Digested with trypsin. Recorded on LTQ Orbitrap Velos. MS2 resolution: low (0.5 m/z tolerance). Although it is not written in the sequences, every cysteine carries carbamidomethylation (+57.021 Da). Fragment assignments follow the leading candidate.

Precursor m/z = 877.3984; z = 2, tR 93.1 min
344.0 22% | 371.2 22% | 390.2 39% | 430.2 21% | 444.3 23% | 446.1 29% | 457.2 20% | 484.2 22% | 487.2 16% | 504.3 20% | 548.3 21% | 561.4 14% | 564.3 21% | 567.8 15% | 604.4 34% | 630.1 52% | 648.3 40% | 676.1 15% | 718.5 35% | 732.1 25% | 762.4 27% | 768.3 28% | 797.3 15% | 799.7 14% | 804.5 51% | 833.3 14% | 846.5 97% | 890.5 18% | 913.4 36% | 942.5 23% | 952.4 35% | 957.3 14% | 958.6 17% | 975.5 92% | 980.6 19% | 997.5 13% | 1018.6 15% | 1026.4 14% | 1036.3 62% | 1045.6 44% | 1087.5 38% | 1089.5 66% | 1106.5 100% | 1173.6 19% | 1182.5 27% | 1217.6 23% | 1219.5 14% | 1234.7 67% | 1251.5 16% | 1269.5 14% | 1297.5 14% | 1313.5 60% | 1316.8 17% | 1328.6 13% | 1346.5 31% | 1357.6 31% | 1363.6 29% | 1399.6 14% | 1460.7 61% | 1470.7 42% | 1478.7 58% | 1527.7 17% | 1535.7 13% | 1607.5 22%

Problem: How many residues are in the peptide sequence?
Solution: Peptide length = 15 residues.

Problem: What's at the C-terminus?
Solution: Lysine (K)

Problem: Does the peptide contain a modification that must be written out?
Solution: No, none to report.

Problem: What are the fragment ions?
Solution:
- y3, 390.2
- y5, 604.4
- y6, 718.5
- y7, 846.5
- y8, 975.5
- y9, 1106.5
- y10, 1234.7
- y11, 1363.6
- y13, 1535.7
- y13^2, 768.3
- b6, 648.3
- b9, 1036.3
- b11, 1251.5
- b13, 1478.7
- y8-NH3, 958.6
- y10-NH3, 1217.6
- b7-NH3, 762.4
- b8-H2O, 890.5
- b12-H2O, 1346.5
- b13-H2O, 1460.7

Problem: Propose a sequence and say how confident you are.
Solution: SMTAEQMEQNTLNEK - 0.99